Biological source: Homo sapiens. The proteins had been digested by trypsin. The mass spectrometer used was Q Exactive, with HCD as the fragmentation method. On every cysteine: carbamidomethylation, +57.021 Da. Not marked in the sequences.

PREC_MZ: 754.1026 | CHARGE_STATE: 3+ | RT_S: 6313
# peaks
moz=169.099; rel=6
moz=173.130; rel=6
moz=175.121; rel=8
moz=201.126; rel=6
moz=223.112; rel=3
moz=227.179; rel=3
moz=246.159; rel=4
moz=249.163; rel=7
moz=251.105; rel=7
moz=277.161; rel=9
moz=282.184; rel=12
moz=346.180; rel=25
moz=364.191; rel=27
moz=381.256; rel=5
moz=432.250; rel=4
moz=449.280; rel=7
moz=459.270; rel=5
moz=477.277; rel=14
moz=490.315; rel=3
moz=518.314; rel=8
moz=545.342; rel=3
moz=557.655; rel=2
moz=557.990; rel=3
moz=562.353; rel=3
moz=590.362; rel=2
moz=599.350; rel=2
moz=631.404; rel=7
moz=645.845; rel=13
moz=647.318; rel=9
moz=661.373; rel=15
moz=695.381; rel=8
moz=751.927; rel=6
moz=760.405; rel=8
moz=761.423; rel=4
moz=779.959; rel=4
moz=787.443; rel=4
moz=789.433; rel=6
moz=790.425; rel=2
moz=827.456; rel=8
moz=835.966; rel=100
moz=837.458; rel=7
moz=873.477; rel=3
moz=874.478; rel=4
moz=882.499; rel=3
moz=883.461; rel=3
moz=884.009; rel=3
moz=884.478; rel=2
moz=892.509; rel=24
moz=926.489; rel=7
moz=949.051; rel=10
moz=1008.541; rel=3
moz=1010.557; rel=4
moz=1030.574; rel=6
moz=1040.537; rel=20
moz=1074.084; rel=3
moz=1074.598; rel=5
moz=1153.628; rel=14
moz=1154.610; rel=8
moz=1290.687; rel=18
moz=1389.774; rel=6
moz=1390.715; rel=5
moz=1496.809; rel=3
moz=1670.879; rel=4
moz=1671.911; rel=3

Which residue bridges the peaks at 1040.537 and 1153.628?
The difference is 113.091, which corresponds to leucine or isoleucine (L/I), residue mass 113.084.

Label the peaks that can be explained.
int PA (169.10), a2 (173.13), y1 (175.12), b2 (201.13), int SY-CO (223.11), int LL (227.18), int SY (251.11), int LPA (282.18), b3-H2O (346.18), b3 (364.19), int PAIV (381.26), a4 (449.28), b4-H2O (459.27), b4 (477.28), int PAIVH (518.31), b5 (590.36), int PAIVHI (631.40), y10(2+) (645.85), y5 (661.37), y11(2+) (695.38), y12(2+) (751.93), y13(2+) (787.44), y6 (789.43), y14-NH3(2+) (827.46), y14(2+) (835.97), y15-NH3(2+) (884.01), y15(2+) (892.51), y7 (926.49), y16(2+) (949.05), y17(2+) (1030.57), y8 (1040.54), y9 (1153.63), y10 (1290.69)

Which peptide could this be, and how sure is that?
LSYLLPAIVHINHQPFLER
Estimated confidence: near certain, 99%

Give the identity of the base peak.
m/z 835.966 corresponds to y14(2+), i.e. the last 14 residues (PAIVHINHQPFLER), charge 2+.